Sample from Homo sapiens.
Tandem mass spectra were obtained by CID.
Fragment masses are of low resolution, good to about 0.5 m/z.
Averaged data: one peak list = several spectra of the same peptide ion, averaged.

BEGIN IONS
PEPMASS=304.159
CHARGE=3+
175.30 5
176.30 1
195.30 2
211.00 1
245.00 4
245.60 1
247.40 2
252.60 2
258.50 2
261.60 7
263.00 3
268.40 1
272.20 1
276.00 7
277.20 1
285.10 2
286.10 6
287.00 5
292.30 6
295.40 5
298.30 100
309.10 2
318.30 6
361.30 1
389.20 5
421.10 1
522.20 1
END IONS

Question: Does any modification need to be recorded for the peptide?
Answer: No, none to report.

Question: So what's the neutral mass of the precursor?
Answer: With 1.00728 as the proton mass, (m/z − 1.00728) × 3 = 909.455 Da.

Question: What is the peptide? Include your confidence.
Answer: GHPETLEK
Confidence: strong, 95%

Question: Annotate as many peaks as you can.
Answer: 276.00 = y2; 389.20 = y3; 292.30 = b3; 261.60 = b5(2+); 318.30 = b6(2+); 298.30 = parent-H2O(3+)

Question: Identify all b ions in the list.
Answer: b3, b5 and b6.

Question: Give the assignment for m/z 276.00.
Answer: The peak at m/z 276.00 comes from y2, that is, the last 2 residues (EK), charge 1+.